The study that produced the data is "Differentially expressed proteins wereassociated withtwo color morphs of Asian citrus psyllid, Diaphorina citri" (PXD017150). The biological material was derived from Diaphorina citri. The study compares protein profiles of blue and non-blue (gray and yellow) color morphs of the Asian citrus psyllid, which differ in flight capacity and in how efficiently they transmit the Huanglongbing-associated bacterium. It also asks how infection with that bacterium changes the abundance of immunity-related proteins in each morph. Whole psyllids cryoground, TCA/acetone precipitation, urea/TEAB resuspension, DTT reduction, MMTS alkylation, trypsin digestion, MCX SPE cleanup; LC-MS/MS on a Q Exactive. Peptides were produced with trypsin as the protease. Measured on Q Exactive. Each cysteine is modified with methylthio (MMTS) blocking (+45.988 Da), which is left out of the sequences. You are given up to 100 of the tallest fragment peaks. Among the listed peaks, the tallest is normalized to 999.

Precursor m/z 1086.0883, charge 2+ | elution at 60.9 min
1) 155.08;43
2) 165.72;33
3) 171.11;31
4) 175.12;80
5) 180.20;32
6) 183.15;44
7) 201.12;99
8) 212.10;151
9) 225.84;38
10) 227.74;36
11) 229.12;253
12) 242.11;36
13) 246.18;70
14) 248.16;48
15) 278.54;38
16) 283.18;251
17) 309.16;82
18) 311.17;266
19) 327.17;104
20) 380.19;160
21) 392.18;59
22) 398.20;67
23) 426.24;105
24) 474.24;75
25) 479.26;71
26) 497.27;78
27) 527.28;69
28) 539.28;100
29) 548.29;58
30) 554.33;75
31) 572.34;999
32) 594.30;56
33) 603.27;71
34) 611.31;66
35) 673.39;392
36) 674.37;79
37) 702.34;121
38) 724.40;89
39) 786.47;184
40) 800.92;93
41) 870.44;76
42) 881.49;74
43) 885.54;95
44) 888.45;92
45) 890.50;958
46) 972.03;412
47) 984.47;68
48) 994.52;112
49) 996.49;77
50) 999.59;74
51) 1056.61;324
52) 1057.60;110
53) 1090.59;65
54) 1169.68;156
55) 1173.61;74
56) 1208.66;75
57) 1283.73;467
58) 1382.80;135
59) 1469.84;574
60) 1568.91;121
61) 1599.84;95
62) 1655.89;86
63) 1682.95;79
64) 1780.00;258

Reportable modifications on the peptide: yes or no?
No, nothing to report.

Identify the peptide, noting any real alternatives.
1. VEYPGGVSVNLGNVLTPTQVK [very strong]

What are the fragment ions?
155.08 internal PG; 171.11 internal LG; 201.12 a2+; 212.10 internal PGG; 229.12 b2+; 246.18 y2+; 309.16 internal PTQ-H2O; 311.17 internal PGGV; 327.17 internal PTQ; 392.18 b3+; 398.20 internal PGGVS; 426.24 internal PTQV; 497.27 internal PGGVSV; 554.33 y5-H2O+; 572.34 y5+; 603.27 b6+; 673.39 y6+; 702.34 b7+; 786.47 y7+; 870.44 b9-H2O+; 881.49 y18-H2O++; 885.54 y8+; 888.45 b9+; 890.50 y18++; 972.03 y19++; 984.47 b10-H2O+; 999.59 y9+; 1056.61 y10+; 1169.68 y11+; 1283.73 y12+; 1382.80 y13+; 1469.84 y14+; 1568.91 y15+; 1599.84 b16+; 1682.95 y17+; 1780.00 y18+